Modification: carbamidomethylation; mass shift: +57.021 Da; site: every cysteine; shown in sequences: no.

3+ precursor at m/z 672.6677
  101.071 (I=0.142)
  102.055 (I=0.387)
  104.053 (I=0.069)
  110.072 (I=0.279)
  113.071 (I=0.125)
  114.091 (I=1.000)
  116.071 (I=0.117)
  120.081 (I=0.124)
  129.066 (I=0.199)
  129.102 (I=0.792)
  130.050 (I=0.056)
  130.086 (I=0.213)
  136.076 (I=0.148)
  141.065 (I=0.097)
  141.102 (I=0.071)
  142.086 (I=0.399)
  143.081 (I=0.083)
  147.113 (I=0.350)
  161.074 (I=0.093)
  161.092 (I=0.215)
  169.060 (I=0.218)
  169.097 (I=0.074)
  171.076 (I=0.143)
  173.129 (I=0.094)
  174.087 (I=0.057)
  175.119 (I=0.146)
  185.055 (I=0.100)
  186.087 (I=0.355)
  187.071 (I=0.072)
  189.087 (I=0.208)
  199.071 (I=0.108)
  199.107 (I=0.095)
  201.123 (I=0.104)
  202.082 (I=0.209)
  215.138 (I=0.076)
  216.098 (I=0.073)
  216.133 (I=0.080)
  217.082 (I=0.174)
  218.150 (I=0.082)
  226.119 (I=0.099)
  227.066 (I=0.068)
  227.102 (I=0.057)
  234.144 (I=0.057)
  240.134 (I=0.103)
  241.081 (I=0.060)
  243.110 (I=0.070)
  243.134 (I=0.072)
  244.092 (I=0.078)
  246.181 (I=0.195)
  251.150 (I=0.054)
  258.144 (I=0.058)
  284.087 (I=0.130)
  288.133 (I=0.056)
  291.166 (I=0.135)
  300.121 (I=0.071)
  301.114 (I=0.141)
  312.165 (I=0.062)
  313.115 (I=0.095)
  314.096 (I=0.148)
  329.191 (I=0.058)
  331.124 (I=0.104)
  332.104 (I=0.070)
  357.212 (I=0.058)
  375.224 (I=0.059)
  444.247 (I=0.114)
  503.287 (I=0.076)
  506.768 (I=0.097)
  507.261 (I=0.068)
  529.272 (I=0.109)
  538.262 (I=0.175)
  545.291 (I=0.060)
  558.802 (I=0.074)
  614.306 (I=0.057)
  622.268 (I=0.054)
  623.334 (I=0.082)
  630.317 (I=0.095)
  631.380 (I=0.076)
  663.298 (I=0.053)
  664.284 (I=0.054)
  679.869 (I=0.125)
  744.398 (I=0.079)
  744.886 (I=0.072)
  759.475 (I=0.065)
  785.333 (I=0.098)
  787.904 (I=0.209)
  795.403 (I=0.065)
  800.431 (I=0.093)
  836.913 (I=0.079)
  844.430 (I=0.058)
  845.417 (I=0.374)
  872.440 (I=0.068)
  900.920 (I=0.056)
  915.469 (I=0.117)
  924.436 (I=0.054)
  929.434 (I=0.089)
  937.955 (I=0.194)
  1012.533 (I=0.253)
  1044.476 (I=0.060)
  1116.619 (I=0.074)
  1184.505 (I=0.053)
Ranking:
  (ac)-VGQDSELENQDKKQEVK	99%
Chemical formula: C83H138N24O34; Error: +0.3 ppm; Intensity explained: 43%; Protein match: Cytoplasmic dynein 1 intermediate chain 1 (DYNC1I1, O14576); Neutral mass: 2014.981 Da
What each peak is: 147.11 -> y(1) | 246.18 -> y(2) | 375.22 -> y(3) | 503.29 -> y(4) | 631.38 -> y(5) | 759.48 -> y(6) | 1116.62 -> y(9) | 558.80 -> y(9) 2+ | 623.33 -> y(10) 2+ | 679.87 -> y(11) 2+ | 744.40 -> y(12) 2+ | 787.90 -> y(13) 2+ | 845.42 -> y(14) 2+ | 937.96 -> y(16) 2+ | 142.09 -> b(1) | 199.11 -> b(2) | 129.10 -> y(1)-H2O | 130.09 -> y(1)-NH3 | 357.21 -> y(3)-H2O | 836.91 -> y(14)-NH3 2+ | 900.92 -> y(15)-NH3 2+ | 929.43 -> y(16)-NH3 2+ | 114.09 -> a(1) | 301.11 -> internal-GQD | 313.12 -> internal-QDS-H2O | 331.12 -> internal-QDS | 101.07 -> Q immonium | 102.06 -> E immonium

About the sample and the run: Species sampled: Homo sapiens. Experimental condition: run type: fraction series; material: post-mortem brain tissue; clinical group: dementia; fraction: ERLIC fraction 11. The sample was digested using trypsin. Fragmentation used: HCD.